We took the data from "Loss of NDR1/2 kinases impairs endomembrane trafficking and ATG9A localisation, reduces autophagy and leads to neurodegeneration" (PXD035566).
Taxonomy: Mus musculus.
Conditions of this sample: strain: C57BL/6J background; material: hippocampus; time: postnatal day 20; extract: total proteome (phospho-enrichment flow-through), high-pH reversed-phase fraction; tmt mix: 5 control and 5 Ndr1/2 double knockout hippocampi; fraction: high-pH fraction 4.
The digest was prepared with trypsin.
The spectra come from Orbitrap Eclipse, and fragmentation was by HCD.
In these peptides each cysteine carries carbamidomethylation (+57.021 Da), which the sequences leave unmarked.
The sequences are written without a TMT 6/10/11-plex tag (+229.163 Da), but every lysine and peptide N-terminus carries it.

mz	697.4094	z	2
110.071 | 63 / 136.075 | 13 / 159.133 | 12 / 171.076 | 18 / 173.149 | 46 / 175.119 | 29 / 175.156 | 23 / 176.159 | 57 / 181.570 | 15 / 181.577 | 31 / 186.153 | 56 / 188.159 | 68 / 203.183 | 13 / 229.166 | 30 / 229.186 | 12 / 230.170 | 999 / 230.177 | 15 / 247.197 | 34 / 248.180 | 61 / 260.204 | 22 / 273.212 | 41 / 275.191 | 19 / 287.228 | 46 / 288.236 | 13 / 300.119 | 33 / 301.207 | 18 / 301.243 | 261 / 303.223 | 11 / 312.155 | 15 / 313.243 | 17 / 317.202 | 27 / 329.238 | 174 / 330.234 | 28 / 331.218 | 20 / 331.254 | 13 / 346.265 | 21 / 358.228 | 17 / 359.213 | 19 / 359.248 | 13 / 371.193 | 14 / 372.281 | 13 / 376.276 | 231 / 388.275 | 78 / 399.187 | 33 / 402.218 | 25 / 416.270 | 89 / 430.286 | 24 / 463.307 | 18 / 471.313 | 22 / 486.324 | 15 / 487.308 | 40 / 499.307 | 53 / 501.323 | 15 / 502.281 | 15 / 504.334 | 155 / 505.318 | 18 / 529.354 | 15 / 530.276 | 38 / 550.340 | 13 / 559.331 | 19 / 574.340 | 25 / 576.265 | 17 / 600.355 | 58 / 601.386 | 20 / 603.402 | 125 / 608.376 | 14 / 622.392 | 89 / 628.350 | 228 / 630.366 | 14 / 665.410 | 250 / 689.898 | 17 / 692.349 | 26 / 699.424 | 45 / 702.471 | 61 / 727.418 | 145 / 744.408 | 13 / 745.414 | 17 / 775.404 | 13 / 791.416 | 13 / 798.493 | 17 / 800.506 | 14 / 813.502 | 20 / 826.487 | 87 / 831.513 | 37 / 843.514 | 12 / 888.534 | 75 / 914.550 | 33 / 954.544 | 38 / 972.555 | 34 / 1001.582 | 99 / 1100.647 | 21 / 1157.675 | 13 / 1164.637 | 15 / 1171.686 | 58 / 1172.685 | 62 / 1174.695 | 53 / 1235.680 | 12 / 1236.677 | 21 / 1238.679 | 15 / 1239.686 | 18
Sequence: VSM[Oxidation]EVVQK
Assignment confidence: very high, 99%
Modifications: oxidation on M3 | Elemental formula: C55[13C]8H110N12[15N]2O18S | Monoisotopic mass: 1392.8052 Da | Mass error: -0.7 ppm | Explained intensity: 62% | Cleavages seen: 7 of 7 | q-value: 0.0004 | From protein: Quinone oxidoreductase-like protein 1 (Cryzl1, Q921W4) | Organism: Mus musculus | Measured neutral mass: 1392.804 Da
Identified fragments:
ion	m/z
cleaved tag	230.170
a1	301.243
p-CH4SO^2	665.410
y1	376.276
b4-CH4SO	628.350
b1	329.238
y2	504.334
b5-CH4SO	727.418
y3	603.402
y7-CH4SO	1001.582
b2	416.270
b6-CH4SO	826.487
a2	388.275
y4	702.471
b3-CH4SO	499.307
y2-NH3	487.308
b7-CH4SO	954.544
y5	831.513
y6-CH4SO	914.550
b4	692.349
y5-H2O	813.502
y2-H2O	486.324
b5	791.416
y1-NH3	359.248